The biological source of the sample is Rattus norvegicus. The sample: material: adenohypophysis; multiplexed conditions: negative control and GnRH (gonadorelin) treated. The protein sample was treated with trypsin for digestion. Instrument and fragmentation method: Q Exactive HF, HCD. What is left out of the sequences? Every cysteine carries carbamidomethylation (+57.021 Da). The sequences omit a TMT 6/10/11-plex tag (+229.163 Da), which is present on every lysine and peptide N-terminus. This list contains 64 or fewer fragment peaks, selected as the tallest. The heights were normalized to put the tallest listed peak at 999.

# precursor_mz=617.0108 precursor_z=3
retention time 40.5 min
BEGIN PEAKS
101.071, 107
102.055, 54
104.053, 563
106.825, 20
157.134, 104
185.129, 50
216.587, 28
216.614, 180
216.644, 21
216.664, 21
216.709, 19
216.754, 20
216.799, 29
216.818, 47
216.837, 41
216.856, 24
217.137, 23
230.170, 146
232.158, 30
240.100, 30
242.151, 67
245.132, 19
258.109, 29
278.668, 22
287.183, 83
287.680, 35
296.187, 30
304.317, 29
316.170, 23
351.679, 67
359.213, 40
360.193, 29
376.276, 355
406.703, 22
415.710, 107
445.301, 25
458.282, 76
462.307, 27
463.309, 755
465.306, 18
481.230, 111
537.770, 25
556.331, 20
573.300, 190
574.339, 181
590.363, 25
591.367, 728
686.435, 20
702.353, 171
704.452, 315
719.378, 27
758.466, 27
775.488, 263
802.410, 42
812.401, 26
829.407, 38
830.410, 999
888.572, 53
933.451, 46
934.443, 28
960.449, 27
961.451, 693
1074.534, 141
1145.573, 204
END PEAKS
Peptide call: EVDEQMLAIQSK (near certain, 99%)
Modified residues: only the fixed ones; Chemical formula: C74[13C]8H139N17[15N]2O26S; Matched intensity: 83%; Precursor neutral mass: 1848.011 Da; Stretches of unproven order: D3-E4
Peak identities:
BEGIN PEAKS
101.071, 107 imm(Q)
102.055, 54 imm(E)
104.053, 563 imm(M)
106.825, 20 ?
157.134, 104 internal LA-CO
185.129, 50 internal LA
216.587, 28 ?
216.614, 180 ?
216.644, 21 ?
216.664, 21 ?
216.709, 19 ?
216.754, 20 ?
216.799, 29 ?
216.818, 47 ?
216.837, 41 ?
216.856, 24 ?
217.137, 23 internal ML-CO
230.170, 146 tag ion
232.158, 30 y2 2+
240.100, 30 internal EQ-H2O
242.151, 67 internal IQ
245.132, 19 internal ML
258.109, 29 internal EQ
278.668, 22 ?
287.183, 83 y3-H2O 2+
287.680, 35 ?
296.187, 30 y3 2+
304.317, 29 ?
316.170, 23 internal MLA
351.679, 67 ?
359.213, 40 b1
360.193, 29 ?
376.276, 355 y1
406.703, 22 ?
415.710, 107 ?
445.301, 25 y2-H2O
458.282, 76 b2
462.307, 27 ?
463.309, 755 y2
465.306, 18 ?
481.230, 111 ?
537.770, 25 ?
556.331, 20 ?
573.300, 190 ?
574.339, 181 y8 2+
590.363, 25 ?
591.367, 728 y3
686.435, 20 y4-H2O
702.353, 171 b4
704.452, 315 y4
719.378, 27 ?
758.466, 27 y5-NH3
775.488, 263 y5
802.410, 42 a5
812.401, 26 b5-H2O
829.407, 38 ?
830.410, 999 b5
888.572, 53 y6
933.451, 46 a6
934.443, 28 ?
960.449, 27 ?
961.451, 693 b6
1074.534, 141 b7
1145.573, 204 b8
END PEAKS